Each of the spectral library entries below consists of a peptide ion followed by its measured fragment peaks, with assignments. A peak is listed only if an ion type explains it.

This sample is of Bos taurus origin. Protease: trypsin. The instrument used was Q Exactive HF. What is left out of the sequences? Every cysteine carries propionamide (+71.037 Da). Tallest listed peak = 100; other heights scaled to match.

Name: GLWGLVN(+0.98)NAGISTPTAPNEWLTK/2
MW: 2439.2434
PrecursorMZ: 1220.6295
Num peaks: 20
357.188 10 b3
414.212 16 b4
499.302 20 a5
527.301 21 b5
547.328 11 y4
741.385 13 b7
838.417 11 b8-NH3
869.435 9 y7-H2O
887.466 99 y7
909.446 13 b9-NH3
926.487 11 b9
958.500 13 y8
966.469 16 b10-NH3
1156.601 100 y10
1257.649 25 y11
1344.681 70 y12
1514.772 47 y14
1585.821 22 y15
1699.855 11 y16
1814.885 23 y17
Confidence in the match: confident

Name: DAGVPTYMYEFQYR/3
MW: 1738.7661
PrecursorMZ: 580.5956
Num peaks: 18
120.081 49 imm. F
136.076 97 imm. Y
159.076 65 a2
175.119 46 y1
187.071 50 b2
244.092 99 b3
315.165 32 a4
343.161 29 b4
344.160 37 internal PTY-H2O
362.170 28 internal PTY
466.239 33 y3
493.213 19 internal PTYM
613.309 63 y4
742.359 88 y5
905.402 100 y6
1036.449 48 y7
1199.537 23 y8
1300.566 16 y9
Confidence in the match: confident

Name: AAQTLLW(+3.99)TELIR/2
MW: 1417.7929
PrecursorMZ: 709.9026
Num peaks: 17
101.071 45 imm. Q
115.086 15 a2
143.081 17 b2
175.118 25 y1
187.143 20 internal TL-CO
215.139 15 internal TL
271.140 12 b3
288.202 13 y2
354.175 15 b4-H2O
401.282 11 y3
467.258 26 b5-H2O
629.867 13 y10-H2O(2+)
631.374 27 y5
821.445 44 y6
934.535 100 y7
1047.613 37 y8
1148.653 39 y9
Confidence in the match: probable

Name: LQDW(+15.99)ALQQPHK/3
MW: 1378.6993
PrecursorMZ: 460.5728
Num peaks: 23
101.071 52 imm. Q
110.072 31 imm. H
129.102 29 y1-H2O
130.087 25 y1-NH3
147.113 52 y1
159.092 14 imm. W
225.123 26 b2-NH3
242.150 62 b2
266.161 15 y2-H2O
284.171 34 y2
357.178 21 b3
363.215 16 y3-H2O
381.224 100 y3
389.145 19 internal DW(+15.99)A
411.234 13 y7(2+)
491.269 17 y4-H2O
492.259 29 y4-NH3
620.314 45 y5-NH3
624.805 23 y10-H2O(2+)
630.286 15 b5
637.337 47 y5
750.425 52 y6
821.457 60 y7
Confidence in the match: probable

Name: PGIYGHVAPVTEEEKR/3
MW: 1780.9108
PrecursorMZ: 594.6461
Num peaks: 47
127.087 4 a2
136.076 5 imm. Y
155.082 29 b2
169.098 4 internal AP
169.134 23 internal PV-CO
175.119 20 y1
195.088 5 internal GH
197.129 9 internal PV
201.124 4 internal VT
203.103 6 internal TE-CO
231.097 6 internal TE
237.135 4 internal HV
240.172 5 a3
268.166 14 b3
294.156 5 internal GHV
303.215 20 y2
313.159 67 b6(2+)
358.151 9 internal YGH
362.693 40 b7(2+)
365.194 6 internal GHVA
396.199 13 y6(2+)
398.212 41 b8(2+)
432.260 6 y3
446.738 10 b9(2+)
457.221 6 internal YGHV
460.256 5 a5
485.255 5 y8-H2O(2+)
488.251 7 b5
494.260 42 y8(2+)
529.779 9 y9(2+)
561.300 18 y4
597.315 8 a6
625.310 55 b6
676.353 7 y12(2+)
690.342 17 y5
724.379 12 b7
757.882 11 y13(2+)
791.390 63 y6
795.416 33 b8
814.426 5 y14(2+)
842.935 16 y15(2+)
890.461 14 y7
970.492 5 y8-NH3
987.512 100 y8
991.529 5 b10
1058.548 39 y9
1157.613 10 y10
Confidence in the match: confident